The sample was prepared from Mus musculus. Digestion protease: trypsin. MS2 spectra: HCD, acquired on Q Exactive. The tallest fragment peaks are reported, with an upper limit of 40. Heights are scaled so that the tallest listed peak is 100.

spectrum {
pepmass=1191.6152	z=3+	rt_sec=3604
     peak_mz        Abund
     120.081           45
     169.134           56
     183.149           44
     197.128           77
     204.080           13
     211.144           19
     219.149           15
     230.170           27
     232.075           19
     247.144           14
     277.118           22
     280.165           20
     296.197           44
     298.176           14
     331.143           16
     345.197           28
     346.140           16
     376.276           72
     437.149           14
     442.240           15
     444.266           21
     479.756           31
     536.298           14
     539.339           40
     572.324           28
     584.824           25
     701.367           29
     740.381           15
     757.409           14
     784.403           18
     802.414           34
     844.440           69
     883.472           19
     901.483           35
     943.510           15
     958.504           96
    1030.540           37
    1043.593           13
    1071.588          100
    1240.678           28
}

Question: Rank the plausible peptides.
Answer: [TMT6plex]-DVQETVGLPVVFEC[Carbamidomethyl]AVSGSEPISVSW[Dioxidation]YK[TMT6plex] (90%)

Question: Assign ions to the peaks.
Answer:
mz,ion
120.081,immonium F
169.134,PV-CO internal
183.149,LP-CO internal
197.128,PV internal
204.080,C[Carbamidomethyl]A-CO internal
211.144,LP internal
219.149,VF-CO internal
230.170,whole tag
232.075,C[Carbamidomethyl]A internal
247.144,VF internal
277.118,FE internal
280.165,PIS-H2O internal
296.197,PVV internal
298.176,PIS internal
331.143,C[Carbamidomethyl]AV internal
345.197,b1
376.276,y1
437.149,FEC[Carbamidomethyl] internal
444.266,b2
539.339,y2
572.324,b3
701.367,b4
740.381,y3-NH3
757.409,y3
784.403,b5-H2O
802.414,b5
844.440,y4
883.472,b6-H2O
901.483,b6
943.510,y5
958.504,b7
1030.540,y6
1043.593,a8
1071.588,b8
1240.678,y8

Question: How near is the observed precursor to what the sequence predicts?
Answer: Using the theoretical m/z of 1191.6127, one obtains an error of +2.1 ppm.

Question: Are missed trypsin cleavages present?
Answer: There are none.